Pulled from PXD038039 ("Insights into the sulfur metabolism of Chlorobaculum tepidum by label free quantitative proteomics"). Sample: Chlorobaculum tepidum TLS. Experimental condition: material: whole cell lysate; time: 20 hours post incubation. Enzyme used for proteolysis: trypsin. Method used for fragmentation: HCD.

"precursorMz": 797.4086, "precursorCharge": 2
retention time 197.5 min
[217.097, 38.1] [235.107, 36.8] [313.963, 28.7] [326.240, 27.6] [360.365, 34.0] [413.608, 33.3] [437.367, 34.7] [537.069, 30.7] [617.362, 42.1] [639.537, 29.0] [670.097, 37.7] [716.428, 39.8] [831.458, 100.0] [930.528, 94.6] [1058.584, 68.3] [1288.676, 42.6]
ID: FSATEQVDVIVTER
Match confidence: 0.99
Modifications: none
Precursor error: -1.2 ppm
Matched intensity: 64%
Bonds covered: 7 of 13
Organism: Chlorobaculum tepidum
Neutral mass: 1592.803 Da
Ions assigned:
* 617.362 = y5
* 716.428 = y6
* 831.458 = y7
* 930.528 = y8
* 1058.584 = y9
* 1288.676 = y11
* 235.107 = b2
* 217.097 = b2-H2O